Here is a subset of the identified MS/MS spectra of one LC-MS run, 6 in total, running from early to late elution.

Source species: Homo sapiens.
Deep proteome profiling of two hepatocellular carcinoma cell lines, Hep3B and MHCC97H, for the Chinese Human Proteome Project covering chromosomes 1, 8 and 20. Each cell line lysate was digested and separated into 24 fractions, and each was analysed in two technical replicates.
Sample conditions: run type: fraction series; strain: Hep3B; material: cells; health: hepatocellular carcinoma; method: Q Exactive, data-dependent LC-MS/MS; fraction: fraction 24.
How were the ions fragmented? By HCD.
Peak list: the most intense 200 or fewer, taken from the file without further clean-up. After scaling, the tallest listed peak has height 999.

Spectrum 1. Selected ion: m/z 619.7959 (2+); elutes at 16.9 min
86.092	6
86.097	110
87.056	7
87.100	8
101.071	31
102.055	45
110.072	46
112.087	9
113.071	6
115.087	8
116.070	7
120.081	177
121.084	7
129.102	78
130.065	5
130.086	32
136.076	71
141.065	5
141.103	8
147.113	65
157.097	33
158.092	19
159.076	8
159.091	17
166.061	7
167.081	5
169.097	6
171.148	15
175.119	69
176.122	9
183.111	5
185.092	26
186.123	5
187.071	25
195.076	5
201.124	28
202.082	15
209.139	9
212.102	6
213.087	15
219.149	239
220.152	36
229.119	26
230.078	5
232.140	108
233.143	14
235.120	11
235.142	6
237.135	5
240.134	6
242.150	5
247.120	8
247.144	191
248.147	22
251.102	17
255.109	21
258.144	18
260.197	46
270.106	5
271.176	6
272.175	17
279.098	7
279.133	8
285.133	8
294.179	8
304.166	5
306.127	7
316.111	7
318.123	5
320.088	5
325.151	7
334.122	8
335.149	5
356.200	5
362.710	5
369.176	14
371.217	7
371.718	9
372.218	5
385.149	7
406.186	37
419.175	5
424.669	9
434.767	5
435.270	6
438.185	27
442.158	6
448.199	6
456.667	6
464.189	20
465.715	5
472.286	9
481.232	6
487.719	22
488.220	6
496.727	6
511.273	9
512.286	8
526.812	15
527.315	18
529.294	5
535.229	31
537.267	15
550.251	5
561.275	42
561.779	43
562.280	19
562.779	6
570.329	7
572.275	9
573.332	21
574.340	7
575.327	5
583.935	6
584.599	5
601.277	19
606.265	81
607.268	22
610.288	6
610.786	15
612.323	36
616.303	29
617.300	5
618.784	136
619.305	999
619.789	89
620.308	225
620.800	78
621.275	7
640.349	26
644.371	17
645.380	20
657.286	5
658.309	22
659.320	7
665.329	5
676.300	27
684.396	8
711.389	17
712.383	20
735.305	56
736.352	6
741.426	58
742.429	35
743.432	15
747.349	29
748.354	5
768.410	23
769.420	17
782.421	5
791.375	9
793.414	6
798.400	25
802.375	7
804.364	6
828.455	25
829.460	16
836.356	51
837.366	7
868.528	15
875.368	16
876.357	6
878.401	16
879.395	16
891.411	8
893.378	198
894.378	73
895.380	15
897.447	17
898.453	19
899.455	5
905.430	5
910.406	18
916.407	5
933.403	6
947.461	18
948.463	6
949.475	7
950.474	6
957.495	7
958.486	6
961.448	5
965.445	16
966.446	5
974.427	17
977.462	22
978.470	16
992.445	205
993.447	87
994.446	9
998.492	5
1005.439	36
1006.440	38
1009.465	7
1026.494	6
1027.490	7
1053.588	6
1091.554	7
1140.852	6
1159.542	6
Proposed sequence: FVVGTEAEAC(+57.02)R
Confidence: 0.99
PTMs: carbamidomethylation on C10
Precursor mass error: +0.9 ppm
Bonds covered: 9 of 10
Protein match: Splicing factor, arginine/serine-rich 19 (SCAF1, Q9H7N4)
Species: Homo sapiens
Stretches of unproven order: F1-V2
Peak annotations:
y1: 175.119
y2: 335.149
y3: 406.186
y4: 535.229
y5: 606.265
y6: 735.305
y7: 836.356
y8: 893.378
y9: 992.445
y9++: 496.727
b2: 247.144
y1-NH3: 158.092
y2-NH3: 318.123
y8-H2O: 875.368
y8-NH3: 876.357
y8-H2O++: 438.185
y9-H2O: 974.427
y9-H2O++: 487.719
a2: 219.149
precursor-H2O++: 610.786
int(VG-CO): 129.102
int(GT-H2O): 141.065
int(VG): 157.097
int(GT): 159.076
int(VGT-H2O): 240.134
int(VGT): 258.144
Imm-E: 102.055
Imm-R-NH3: 112.087
Imm-F: 120.081
Imm-F isotope: 121.084
y1 isotope: 176.122
a2 isotope: 220.152
b2 isotope: 248.147
y9-H2O++ isotope: 488.220
y5 isotope: 607.268
y7 isotope: 837.366
y8 isotope: 894.378
y8 2nd isotope: 895.380
y9 isotope: 993.447
y9 2nd isotope: 994.446

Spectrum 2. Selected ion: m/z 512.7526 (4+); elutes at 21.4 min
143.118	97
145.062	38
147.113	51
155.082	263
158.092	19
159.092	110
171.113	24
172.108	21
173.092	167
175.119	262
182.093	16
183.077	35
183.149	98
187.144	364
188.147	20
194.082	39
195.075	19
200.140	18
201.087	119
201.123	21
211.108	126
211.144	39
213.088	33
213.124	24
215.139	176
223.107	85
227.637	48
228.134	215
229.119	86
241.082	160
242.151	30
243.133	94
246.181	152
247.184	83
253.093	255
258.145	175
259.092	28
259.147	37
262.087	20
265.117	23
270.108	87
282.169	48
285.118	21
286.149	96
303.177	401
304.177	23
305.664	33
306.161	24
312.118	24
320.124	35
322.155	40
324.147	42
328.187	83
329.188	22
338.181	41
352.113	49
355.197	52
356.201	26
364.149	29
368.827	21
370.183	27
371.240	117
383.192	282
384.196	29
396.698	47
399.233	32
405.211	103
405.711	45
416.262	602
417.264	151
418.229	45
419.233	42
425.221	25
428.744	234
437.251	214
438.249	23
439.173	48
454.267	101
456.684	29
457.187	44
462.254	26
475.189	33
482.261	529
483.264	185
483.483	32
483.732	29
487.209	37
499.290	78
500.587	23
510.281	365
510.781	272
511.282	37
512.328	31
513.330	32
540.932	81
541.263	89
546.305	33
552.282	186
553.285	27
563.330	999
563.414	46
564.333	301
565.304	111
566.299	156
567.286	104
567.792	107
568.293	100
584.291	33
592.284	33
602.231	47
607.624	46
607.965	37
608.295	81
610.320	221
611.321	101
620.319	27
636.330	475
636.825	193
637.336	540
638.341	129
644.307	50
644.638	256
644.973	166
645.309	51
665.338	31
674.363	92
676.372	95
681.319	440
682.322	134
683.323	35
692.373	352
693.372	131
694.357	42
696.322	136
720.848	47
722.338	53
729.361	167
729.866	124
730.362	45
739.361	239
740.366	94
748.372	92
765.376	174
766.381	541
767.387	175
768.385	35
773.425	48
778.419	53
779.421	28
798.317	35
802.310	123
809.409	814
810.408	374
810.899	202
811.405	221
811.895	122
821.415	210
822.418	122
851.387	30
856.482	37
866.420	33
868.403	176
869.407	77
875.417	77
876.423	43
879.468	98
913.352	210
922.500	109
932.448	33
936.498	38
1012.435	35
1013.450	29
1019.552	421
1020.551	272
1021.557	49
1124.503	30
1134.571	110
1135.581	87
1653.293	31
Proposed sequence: VQAEYWHDPIKEDVYR
Confidence: 0.99
PTMs: none
Precursor mass error: +0.7 ppm
Bonds covered: 14 of 15
Protein match: Palmitoyl-protein thioesterase 1 (PPT1, P50897)
Species: Homo sapiens
Stretches of unproven order: V1-Q2
Peak annotations:
y1: 175.119
y2: 338.181
y3: 437.251
y4: 552.282
y5: 681.319
y6: 809.409
y6++: 405.211
y7: 922.500
y8: 1019.552
y8++: 510.281
y9: 1134.571
y9++: 567.792
y10++: 636.330
y11++: 729.361
y12++: 810.899
y12+++: 540.932
y13++: 875.417
y14+++: 607.624
b2: 228.134
y1-NH3: 158.092
y6-NH3++: 396.698
y11-NH3++: 720.848
b2-NH3: 211.108
a2: 200.140
int(AEY): 364.149
int(WHD): 439.173
int(DPIK): 454.267
int(YWH): 487.209
int(YWHD): 602.231
Imm-W: 159.092
y6++ isotope: 405.711
y8++ isotope: 510.781
y8++ 2nd isotope: 511.282
y12+++ isotope: 541.263
y4 isotope: 553.285
y9++ isotope: 568.293
y5 isotope: 682.322
y5 2nd isotope: 683.323
y11++ isotope: 729.866
y11++ 2nd isotope: 730.362
y6 isotope: 810.408
y12++ isotope: 811.405
y8 isotope: 1020.551
y8 2nd isotope: 1021.557
y9 isotope: 1135.581

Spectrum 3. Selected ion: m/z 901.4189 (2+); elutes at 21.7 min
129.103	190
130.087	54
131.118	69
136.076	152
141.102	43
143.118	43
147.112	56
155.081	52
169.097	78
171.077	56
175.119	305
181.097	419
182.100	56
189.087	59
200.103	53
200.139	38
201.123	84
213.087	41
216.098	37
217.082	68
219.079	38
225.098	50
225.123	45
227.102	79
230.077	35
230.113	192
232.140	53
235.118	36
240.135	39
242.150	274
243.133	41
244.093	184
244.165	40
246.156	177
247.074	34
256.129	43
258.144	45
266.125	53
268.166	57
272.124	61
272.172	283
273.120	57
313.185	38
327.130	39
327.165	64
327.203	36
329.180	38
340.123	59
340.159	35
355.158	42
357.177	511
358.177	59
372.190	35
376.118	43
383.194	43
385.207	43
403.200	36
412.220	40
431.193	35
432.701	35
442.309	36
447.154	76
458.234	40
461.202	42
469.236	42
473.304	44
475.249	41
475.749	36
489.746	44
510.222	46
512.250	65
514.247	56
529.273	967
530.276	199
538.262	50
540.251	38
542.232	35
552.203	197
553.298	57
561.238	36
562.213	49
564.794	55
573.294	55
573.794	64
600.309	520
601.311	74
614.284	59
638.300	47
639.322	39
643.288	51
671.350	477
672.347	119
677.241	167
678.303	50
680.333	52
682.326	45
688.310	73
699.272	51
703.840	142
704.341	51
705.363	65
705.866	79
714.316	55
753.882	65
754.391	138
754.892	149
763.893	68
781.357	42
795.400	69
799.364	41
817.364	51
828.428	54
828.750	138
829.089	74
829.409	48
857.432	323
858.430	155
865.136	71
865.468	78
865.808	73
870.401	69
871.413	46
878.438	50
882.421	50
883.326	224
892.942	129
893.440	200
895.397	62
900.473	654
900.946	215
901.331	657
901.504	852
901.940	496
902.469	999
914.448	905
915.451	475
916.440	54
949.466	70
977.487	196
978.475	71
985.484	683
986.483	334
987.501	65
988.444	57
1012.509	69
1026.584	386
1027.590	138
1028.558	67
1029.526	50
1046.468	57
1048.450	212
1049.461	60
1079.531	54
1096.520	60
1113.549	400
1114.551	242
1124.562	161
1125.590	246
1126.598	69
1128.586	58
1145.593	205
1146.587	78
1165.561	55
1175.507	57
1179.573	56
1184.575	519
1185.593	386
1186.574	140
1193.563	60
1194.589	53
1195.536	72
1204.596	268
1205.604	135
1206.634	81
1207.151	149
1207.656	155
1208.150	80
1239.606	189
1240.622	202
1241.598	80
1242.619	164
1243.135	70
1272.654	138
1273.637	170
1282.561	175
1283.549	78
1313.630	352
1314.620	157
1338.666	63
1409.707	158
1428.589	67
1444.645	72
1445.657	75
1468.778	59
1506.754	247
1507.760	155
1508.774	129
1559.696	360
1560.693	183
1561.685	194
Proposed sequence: LQDMEAQAGWAAPGEAR via the M+1 peak
Confidence: 0.90
PTMs: none
Bonds covered: 13 of 16
Protein match: Serine/threonine-protein kinase WNK2 (WNK2, Q9Y3S1)
Species: Homo sapiens
Stretches of unproven order: L1-Q2, P13-E15
Peak annotations:
y1: 175.119
y2: 246.156
y5: 529.273
y6: 600.309
y7: 671.350
y8: 857.432
y9: 914.448
y10: 985.484
y11: 1113.549
y12: 1184.575
y13: 1313.630
y14: 1444.645
y15: 1559.696
b2: 242.150
b3: 357.177
b6: 688.310
y5-NH3: 512.250
y11-NH3: 1096.520
y14-NH3++: 714.316
b2-NH3: 225.123
a3: 329.180
int(AP-CO): 141.102
int(PG): 155.081
int(AP): 169.097
int(AQ): 200.103
int(QD-CO): 216.098
int(DM-CO): 219.079
int(AAP): 240.135
int(QD): 244.093
int(DM): 247.074
int(DME): 376.118
int(DMEA): 447.154
b3 isotope: 358.177
y5 isotope: 530.276
y6 isotope: 601.311
y7 isotope: 672.347
y8 isotope: 858.430
y9 isotope: 915.451
y10 isotope: 986.483
y11 isotope: 1114.551
y14 isotope: 1445.657
y15 isotope: 1560.693
y15 2nd isotope: 1561.685

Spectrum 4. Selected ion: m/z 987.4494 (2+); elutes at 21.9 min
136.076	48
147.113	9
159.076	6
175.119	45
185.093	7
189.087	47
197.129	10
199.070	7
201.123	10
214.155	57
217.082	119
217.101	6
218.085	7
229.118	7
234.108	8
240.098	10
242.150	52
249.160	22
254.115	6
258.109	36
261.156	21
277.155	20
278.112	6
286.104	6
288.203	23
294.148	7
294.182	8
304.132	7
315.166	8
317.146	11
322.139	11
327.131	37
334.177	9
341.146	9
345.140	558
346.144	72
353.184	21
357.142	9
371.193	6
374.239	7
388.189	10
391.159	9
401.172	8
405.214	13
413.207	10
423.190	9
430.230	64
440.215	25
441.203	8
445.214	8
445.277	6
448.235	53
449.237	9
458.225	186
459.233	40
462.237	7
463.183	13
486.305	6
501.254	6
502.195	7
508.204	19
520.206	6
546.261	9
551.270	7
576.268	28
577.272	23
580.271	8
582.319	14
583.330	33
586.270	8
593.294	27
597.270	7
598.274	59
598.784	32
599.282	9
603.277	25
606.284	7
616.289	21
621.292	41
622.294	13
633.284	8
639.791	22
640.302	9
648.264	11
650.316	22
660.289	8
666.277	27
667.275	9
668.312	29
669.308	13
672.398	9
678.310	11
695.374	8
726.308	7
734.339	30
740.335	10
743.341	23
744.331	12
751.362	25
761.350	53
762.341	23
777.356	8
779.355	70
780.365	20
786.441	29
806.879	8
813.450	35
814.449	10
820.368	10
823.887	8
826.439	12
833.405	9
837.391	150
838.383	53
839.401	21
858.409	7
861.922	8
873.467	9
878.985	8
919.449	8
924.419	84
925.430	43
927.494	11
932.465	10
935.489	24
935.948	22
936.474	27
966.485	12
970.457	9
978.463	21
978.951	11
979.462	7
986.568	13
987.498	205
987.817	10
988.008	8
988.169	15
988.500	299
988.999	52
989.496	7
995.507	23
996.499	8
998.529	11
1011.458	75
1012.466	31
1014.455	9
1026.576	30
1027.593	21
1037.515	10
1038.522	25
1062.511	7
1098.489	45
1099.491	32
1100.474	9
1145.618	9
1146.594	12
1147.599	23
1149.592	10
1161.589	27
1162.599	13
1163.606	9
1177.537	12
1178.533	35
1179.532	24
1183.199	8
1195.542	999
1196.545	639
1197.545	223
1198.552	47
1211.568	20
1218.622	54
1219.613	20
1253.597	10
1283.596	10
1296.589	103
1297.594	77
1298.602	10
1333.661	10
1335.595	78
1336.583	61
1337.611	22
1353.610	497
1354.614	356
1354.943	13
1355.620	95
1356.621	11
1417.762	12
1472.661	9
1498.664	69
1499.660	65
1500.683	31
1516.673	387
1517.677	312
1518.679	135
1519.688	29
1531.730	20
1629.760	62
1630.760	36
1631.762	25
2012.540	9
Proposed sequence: SEQIYGTPSSSPYEC(+57.02)LR
Confidence: 0.99
PTMs: carbamidomethylation on C15
Precursor mass error: +0.3 ppm
Bonds covered: 14 of 16
Protein match: Dynactin subunit 1 (DCTN1, Q14203)
Species: Homo sapiens
Stretches of unproven order: S1-E2, Y13-E14
Peak annotations:
y1: 175.119
y2: 288.203
y3: 448.235
y5: 740.335
y6: 837.391
y7: 924.419
y8: 1011.458
y9: 1098.489
y10: 1195.542
y10++: 598.274
y11: 1296.589
y12: 1353.610
y13: 1516.673
y14: 1629.760
b2: 217.082
b3: 345.140
b4: 458.225
b5: 621.292
b6: 678.310
b7: 779.355
y6-NH3: 820.368
y10-H2O: 1177.537
y11-H2O++: 639.791
y12-H2O: 1335.595
y13-H2O: 1498.664
b2-H2O: 199.070
b3-H2O: 327.131
b4-H2O: 440.215
b4-NH3: 441.203
b5-H2O: 603.277
b7-H2O: 761.350
a2: 189.087
a3: 317.146
a4: 430.230
a5: 593.294
a6: 650.316
a7: 751.362
int(GT): 159.076
int(PS): 185.093
int(QI-CO): 214.155
int(EQ-H2O): 240.098
int(QI): 242.150
int(IY-CO): 249.160
int(EQ): 258.109
int(IY): 277.155
int(YGT-H2O): 304.132
int(YGT): 322.139
int(IYG): 334.177
int(EQI-H2O): 353.184
int(EQI): 371.193
int(QIY): 405.214
int(QIYG): 462.237
Imm-Y: 136.076
b2 isotope: 218.085
b3 isotope: 346.144
y3 isotope: 449.237
b4 isotope: 459.233
b5 isotope: 622.294
b7 isotope: 780.365
y7 isotope: 925.430
y8 isotope: 1012.466
y9 isotope: 1099.491
y10 isotope: 1196.545
y10 2nd isotope: 1197.545
y10 3rd isotope: 1198.552
y11 isotope: 1297.594
y11 2nd isotope: 1298.602
y12 isotope: 1354.614
y12 2nd isotope: 1355.620
y12 3rd isotope: 1356.621
y13-H2O isotope: 1499.660
y13 isotope: 1517.677
y13 2nd isotope: 1518.679
y13 3rd isotope: 1519.688
y14 isotope: 1630.760
y14 2nd isotope: 1631.762

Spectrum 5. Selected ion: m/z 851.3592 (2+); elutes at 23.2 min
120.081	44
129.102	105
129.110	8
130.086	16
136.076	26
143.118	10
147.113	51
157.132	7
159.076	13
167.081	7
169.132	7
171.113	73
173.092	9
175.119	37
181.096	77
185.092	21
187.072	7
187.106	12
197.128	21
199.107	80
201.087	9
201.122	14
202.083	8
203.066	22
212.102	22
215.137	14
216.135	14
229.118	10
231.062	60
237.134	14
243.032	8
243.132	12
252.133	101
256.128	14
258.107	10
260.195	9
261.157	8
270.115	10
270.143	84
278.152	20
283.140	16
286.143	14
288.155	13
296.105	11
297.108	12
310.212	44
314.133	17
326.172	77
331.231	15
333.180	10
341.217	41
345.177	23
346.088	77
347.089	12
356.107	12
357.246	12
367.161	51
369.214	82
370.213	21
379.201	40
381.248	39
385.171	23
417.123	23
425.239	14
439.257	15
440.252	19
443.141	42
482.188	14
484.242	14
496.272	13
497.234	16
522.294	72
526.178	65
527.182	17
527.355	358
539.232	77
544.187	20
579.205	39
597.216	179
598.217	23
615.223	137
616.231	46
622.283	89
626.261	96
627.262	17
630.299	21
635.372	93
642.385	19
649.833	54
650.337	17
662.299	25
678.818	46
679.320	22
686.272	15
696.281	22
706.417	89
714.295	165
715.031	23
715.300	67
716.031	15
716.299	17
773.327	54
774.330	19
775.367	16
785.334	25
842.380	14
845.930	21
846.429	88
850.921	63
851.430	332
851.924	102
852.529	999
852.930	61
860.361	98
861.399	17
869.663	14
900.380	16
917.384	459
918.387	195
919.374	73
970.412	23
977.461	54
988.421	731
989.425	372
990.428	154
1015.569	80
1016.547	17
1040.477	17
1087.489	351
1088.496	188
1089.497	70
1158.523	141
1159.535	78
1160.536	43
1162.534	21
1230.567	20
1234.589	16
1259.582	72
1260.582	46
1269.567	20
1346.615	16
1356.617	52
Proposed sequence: DDDPTAVAGSFSC(+57.02)TMK
Confidence: 0.99
PTMs: carbamidomethylation on C13
Precursor mass error: +1.0 ppm
Bonds covered: 14 of 15
Protein match: Coatomer subunit gamma-2 (COPG2, Q9UBF2)
Species: Homo sapiens
Stretches of unproven order: none
Peak annotations:
y1: 147.113
y2: 278.152
y3: 379.201
y4: 539.232
y5: 626.261
y6: 773.327
y7: 860.361
y8: 917.384
y9: 988.421
y10: 1087.489
y11: 1158.523
y12: 1259.582
y12++: 630.299
y13: 1356.617
y13++: 678.818
b2: 231.062
b3: 346.088
b4: 443.141
b5: 544.187
b6: 615.223
b7: 714.295
b8: 785.334
y1-H2O: 129.102
y1-NH3: 130.086
y9-H2O: 970.412
b5-H2O: 526.178
b6-H2O: 597.216
b7-H2O: 696.281
a2: 203.066
int(AV-CO): 143.118
int(AV): 171.113
int(TA): 173.092
int(PT-H2O): 181.096
int(PT): 199.107
int(PTA-H2O): 252.133
int(PTA): 270.143
int(DPT): 314.133
int(PTAV): 369.214
int(DPTA): 385.171
int(PTAVA): 440.252
Imm-F: 120.081
b3 isotope: 347.089
int(PTAV) isotope: 370.213
b5-H2O isotope: 527.182
b6-H2O isotope: 598.217
b6 isotope: 616.231
y5 isotope: 627.262
y13++ isotope: 679.320
b7 isotope: 715.300
b7 2nd isotope: 716.299
y6 isotope: 774.330
y8 isotope: 918.387
y9 isotope: 989.425
y9 2nd isotope: 990.428
y10 isotope: 1088.496
y10 2nd isotope: 1089.497
y11 isotope: 1159.535
y11 2nd isotope: 1160.536
y12 isotope: 1260.582

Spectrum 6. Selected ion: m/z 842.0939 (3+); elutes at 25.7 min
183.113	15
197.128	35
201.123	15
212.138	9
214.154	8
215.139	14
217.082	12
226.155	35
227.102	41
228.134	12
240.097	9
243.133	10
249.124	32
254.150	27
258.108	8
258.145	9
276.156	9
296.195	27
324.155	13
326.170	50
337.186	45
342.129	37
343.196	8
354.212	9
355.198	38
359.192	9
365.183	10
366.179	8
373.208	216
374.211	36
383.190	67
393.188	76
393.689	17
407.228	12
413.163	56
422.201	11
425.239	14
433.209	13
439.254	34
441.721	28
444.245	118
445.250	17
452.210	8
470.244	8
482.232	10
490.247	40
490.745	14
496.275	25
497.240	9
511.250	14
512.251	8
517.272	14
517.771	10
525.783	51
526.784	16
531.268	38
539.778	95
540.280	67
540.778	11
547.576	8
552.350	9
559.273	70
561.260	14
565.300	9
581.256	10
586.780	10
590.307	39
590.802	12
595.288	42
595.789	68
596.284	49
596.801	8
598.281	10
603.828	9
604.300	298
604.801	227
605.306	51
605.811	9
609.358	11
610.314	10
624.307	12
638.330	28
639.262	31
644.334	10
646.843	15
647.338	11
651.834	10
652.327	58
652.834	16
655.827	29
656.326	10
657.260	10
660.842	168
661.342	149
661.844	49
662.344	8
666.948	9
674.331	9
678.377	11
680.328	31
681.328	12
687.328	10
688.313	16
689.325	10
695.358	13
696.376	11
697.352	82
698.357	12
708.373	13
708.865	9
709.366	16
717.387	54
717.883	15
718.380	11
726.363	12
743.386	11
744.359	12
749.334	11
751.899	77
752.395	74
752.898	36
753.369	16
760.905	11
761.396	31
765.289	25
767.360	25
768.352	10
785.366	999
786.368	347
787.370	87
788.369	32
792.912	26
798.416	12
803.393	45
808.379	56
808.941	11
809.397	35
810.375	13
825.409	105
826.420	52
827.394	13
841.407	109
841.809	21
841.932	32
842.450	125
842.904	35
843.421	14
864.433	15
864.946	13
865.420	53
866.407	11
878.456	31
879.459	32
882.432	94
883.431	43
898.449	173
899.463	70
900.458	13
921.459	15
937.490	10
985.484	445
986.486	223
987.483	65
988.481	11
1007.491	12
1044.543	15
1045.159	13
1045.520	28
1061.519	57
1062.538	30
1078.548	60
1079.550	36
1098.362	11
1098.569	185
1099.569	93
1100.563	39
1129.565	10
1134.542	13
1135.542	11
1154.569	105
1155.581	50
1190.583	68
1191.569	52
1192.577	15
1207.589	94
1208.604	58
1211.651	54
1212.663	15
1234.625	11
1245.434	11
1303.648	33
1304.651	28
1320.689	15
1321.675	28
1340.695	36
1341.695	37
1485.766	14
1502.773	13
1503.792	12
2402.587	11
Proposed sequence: (+42.01)-M(+15.99)KEEQVQGPVELLSIPEDAPEK
Confidence: 0.90
PTMs: acetylation on the N-terminus and oxidation on M1
Precursor mass error: +7.3 ppm
Bonds covered: 11 of 21
Protein match: ESF1 homolog (ESF1, Q9H501)
Species: Homo sapiens
Stretches of unproven order: M1-V10, E21-K22
Peak annotations:
y2: 276.156
y3: 373.208
y4: 444.245
y5: 559.273
y6: 688.313
y7: 785.366
y7++: 393.188
y8: 898.449
y9: 985.484
y10: 1098.569
y11: 1211.651
y12: 1340.695
y2-H2O: 258.145
y3-H2O: 355.198
y7-H2O: 767.360
b2-CH4SO: 254.150
b3-CH4SO: 383.190
int(LS-H2O): 183.113
int(PV): 197.128
int(LS): 201.123
int(EL-CO): 215.139
int(PE): 227.102
int(QV): 228.134
int(EQ-H2O): 240.097
int(EL): 243.133
int(EQ): 258.108
int(PVE): 326.170
int(PED): 342.129
int(PVEL): 439.254
int(PEDAPE): 639.262
y3 isotope: 374.211
y7++ isotope: 393.689
y4 isotope: 445.250
y7 isotope: 786.368
y7 2nd isotope: 787.370
y7 3rd isotope: 788.369
y9 isotope: 986.486
y9 2nd isotope: 987.483
y9 3rd isotope: 988.481
y10 isotope: 1099.569
y10 2nd isotope: 1100.563
y11 isotope: 1212.663
y12 isotope: 1341.695